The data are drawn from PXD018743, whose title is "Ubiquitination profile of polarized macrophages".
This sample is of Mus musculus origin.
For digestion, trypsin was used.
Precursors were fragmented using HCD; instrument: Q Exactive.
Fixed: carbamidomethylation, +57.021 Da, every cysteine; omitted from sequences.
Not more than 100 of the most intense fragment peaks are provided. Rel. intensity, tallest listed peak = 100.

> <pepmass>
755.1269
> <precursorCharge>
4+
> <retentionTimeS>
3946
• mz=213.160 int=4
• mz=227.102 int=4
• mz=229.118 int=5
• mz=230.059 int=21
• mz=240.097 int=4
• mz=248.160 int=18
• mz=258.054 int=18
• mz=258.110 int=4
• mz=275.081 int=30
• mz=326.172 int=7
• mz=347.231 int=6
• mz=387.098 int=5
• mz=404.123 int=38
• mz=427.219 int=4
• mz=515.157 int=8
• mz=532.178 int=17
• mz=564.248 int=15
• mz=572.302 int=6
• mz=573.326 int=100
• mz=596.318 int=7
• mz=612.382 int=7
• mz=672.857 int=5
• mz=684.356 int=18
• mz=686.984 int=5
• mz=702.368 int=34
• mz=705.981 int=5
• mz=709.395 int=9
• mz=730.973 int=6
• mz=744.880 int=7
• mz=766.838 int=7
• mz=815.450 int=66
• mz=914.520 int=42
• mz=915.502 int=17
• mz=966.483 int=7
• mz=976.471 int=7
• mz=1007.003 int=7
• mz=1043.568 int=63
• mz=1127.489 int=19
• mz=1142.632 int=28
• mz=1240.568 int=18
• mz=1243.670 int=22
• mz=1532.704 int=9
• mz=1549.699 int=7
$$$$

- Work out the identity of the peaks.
  y2 (248.160) | y3 (347.231) | y5 (573.326) | y6 (702.368) | y7 (815.450) | y8 (914.520) | y9 (1043.568) | y10 (1142.632) | y11 (1243.670) | b2 (275.081) | b3 (404.123) | b4 (532.178) | b9 (1127.489) | b9++ (564.248) | b10 (1240.568) | b12 (1532.704) | b12++ (766.838) | y6-H2O (684.356) | b2-NH3 (258.054) | b3-NH3 (387.098) | b4-NH3 (515.157) | int(VL) (213.160) | int(EP) (227.102) | int(VE) (229.118) | int(EQ-H2O) (240.097) | int(EQ) (258.110) | int(PEV) (326.172) | int(PEVT) (427.219) | int(EK[GG]TV) (572.302) | int(PNRVE) (596.318) | int(PNRVEI) (709.395)

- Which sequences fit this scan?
  CNEQPNRVEIYEK[GG]TVEVLEPEVTK - firm, 99%